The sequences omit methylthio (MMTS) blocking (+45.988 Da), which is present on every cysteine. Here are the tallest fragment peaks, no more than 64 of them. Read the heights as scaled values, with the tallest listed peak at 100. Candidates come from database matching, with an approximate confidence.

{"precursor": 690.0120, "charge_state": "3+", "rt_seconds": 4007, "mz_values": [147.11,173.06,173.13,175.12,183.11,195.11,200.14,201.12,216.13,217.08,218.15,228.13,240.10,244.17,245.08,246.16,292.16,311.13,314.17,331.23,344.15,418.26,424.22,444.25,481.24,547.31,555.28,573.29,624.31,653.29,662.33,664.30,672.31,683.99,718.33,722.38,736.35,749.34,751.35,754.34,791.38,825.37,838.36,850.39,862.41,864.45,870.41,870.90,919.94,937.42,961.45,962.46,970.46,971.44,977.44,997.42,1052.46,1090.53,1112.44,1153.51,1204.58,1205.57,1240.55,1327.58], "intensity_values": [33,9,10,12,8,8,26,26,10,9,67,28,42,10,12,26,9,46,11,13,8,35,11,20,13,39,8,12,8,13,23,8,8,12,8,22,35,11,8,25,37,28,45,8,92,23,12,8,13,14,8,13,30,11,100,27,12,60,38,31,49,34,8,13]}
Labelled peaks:
977.44 y_9
862.41 y_8
218.15 y_2
1090.53 y_10
547.31 y_5
791.38 y_7
418.26 y_4
736.35 b_6
147.11 y_1
970.46 y_17 2+
228.13 int(NL)
201.12 y_2-NH3
200.14 y_2-H2O
662.33 y_6
864.45 b_7
444.25 b_4
331.23 y_3
481.24 b_8-NH3 2+
919.94 y_16 2+
573.29 b_5
245.08 int(DE)
870.41 y_15 2+
217.08 int(ES)
292.16 int(YK)
344.15 int(VDE)
555.28 b_5-H2O
961.45 b_17 2+
Interpretation: KTVDEYKNLDAEDESLAK
Confidence: fairly high
Molecular formula: C88H142N22O35
Error: +6.5 ppm
Share of listed intensity explained: 54%
Backbone bonds with an ion: 17 of 17
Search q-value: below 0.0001
From protein: Rho GDP-dissociation inhibitor (RDI1, Q12434)
Residues: 26-43
Taxon: Saccharomyces cerevisiae

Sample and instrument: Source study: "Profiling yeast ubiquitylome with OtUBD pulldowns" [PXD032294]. Organism: Saccharomyces cerevisiae. Peptides were produced with trypsin as the protease. Mass spectrometer used: Q Exactive.